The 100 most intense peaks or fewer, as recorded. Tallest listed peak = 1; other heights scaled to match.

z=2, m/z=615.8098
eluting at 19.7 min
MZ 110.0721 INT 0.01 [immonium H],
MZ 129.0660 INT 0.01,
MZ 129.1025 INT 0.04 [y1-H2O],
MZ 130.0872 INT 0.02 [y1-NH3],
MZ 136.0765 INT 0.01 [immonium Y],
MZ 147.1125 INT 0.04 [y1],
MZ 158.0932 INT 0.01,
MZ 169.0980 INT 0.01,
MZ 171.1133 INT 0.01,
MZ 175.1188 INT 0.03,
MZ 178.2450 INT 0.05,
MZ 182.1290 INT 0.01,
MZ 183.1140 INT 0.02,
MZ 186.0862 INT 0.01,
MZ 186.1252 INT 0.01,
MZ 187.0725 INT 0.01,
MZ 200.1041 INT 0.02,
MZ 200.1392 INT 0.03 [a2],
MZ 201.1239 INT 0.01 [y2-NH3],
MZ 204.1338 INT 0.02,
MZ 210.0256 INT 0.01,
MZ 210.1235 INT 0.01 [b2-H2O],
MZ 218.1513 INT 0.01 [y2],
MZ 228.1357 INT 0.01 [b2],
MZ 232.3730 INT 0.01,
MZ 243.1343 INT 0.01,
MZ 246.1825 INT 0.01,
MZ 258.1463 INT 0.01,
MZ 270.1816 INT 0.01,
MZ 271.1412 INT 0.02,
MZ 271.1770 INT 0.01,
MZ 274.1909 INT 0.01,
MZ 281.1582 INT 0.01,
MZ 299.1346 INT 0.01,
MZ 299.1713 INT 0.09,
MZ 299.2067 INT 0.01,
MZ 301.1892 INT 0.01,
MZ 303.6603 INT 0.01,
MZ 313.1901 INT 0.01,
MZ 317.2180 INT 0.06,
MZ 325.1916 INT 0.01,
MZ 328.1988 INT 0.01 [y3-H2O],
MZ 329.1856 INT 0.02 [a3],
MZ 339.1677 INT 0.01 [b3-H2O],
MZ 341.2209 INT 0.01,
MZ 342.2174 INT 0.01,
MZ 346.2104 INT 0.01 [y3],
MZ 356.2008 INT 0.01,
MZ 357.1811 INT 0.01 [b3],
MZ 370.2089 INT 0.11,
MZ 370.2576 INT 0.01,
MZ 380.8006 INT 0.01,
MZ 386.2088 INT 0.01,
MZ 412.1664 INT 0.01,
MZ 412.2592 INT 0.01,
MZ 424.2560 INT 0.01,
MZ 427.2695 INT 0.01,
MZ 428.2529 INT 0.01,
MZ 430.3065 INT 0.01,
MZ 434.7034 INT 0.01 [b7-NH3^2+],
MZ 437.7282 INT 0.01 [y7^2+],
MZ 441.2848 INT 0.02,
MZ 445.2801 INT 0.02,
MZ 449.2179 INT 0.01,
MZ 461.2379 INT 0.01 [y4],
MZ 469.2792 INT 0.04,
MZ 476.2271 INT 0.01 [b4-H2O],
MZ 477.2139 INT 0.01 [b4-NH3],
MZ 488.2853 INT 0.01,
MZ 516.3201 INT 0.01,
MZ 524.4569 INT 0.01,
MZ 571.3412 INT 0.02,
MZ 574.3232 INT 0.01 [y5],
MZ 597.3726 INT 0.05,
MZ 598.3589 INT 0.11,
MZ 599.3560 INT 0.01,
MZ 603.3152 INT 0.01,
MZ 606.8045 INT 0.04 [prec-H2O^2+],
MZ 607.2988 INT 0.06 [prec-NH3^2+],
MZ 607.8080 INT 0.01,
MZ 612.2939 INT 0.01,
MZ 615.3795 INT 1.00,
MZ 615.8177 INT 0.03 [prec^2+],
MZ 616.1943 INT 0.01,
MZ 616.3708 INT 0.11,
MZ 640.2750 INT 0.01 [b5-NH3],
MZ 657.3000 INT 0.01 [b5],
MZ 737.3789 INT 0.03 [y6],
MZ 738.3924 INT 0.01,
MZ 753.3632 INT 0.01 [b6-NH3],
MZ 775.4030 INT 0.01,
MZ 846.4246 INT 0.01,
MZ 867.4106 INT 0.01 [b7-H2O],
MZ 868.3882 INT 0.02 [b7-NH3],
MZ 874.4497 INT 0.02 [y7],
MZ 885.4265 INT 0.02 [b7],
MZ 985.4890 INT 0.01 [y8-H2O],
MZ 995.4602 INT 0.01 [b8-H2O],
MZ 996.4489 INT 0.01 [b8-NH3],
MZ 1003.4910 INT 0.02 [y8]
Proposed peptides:
1. QVEHYLDQAK: 0.99
Monoisotopic mass: 1229.6041 Da
Mass error: +0.8 ppm
Share of listed intensity explained: 22%
Bond coverage: 8 of 9
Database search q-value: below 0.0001

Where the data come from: Sample species: Moorella thermoacetica ATCC 39073. Sample details: strain: ATCC 39073. Enzyme: trypsin. Mass spectrometer: Orbitrap Fusion Lumos. Fragmentation method: HCD.